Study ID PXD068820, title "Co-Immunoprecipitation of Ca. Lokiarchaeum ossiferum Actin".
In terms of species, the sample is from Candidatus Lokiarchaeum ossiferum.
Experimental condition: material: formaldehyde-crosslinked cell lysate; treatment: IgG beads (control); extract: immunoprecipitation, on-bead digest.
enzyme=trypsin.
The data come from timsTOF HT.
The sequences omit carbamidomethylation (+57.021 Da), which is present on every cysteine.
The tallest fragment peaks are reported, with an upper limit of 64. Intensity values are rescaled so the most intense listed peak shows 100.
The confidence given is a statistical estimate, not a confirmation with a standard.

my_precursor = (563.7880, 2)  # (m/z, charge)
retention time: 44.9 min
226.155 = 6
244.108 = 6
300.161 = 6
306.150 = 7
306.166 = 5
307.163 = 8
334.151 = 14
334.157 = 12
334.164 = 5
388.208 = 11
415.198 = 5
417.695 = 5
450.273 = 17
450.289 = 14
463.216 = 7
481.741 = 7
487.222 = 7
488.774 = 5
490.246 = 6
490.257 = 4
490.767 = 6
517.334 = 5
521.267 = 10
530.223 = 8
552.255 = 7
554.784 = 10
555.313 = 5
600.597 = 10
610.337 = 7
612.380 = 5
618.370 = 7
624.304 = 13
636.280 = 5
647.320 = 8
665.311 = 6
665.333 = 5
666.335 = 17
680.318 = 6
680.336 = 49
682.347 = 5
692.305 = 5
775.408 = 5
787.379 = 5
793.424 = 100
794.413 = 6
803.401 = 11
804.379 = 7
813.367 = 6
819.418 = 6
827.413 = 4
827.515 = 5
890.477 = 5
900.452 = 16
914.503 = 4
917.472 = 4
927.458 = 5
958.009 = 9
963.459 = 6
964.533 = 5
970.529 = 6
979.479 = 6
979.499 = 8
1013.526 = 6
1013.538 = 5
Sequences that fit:
  FWIDDFRK, 0.85
  another sequence or form, 0.15
Chemical formula: C55H75N13O13 | Mass error: +0.6 ppm | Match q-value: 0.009 | Protein match: GTP-binding protein (NEF87_004402, A0ABY6HZ16) | Protein's organism: Candidatus Lokiarchaeum
Peak assignments:
306.166 a_2
334.157 b_2
388.208 y_6-H2O++
415.198 internal-WID
450.289 y_3
481.741 y_7-NH3++
490.257 y_7++
554.784 parent-H2O++
680.336 y_5
775.408 y_6-H2O
793.424 y_6
963.459 b_7-NH3
979.499 y_7